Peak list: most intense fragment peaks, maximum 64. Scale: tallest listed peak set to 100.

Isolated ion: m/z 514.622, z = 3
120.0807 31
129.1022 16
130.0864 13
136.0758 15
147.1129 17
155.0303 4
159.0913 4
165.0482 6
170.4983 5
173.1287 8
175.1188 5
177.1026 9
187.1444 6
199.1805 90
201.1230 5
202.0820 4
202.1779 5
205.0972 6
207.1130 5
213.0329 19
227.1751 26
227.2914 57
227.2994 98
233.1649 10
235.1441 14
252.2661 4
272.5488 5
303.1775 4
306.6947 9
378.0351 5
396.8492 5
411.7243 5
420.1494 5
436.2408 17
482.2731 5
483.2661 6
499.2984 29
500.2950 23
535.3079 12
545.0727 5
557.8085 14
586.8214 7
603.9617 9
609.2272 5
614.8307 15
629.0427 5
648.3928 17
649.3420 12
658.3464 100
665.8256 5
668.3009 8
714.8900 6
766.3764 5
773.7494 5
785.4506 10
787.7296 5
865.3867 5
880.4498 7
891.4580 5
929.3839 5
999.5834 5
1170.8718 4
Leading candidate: LLSGGN(deam)TLHLVSTTK
Confidence in the match: 99%
Mods: deamidation on N6; Monoisotopic mass: 1540.8461 Da; Cleavages seen: 10 of 14; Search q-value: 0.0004; Source protein: Apolipoprotein B-100 (APOB, P04114); Protein positions: 935-949; Neutral mass: 1540.844 Da; Order not shown by the fragments: T7-L8, S12-T14
Fragment matches: 658.35 = y13^2, 199.18 = a2, 227.18 = b2, 500.30 = y9^2, 147.11 = y1, 436.24 = y4, 648.39 = y6, 129.10 = y1-H2O, 614.83 = y12^2, 557.81 = y10^2, 130.09 = y1-NH3, 535.31 = y5, 649.34 = y13-H2O^2, 785.45 = y7, 173.13 = internal LS-CO, 714.89 = y14^2, 999.58 = y9, 201.12 = internal LS, 202.08 = internal SGG

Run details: Taxon: Homo sapiens. Peptides were produced with trypsin as the protease. Instrument: Orbitrap Exploris 480; fragmentation: HCD.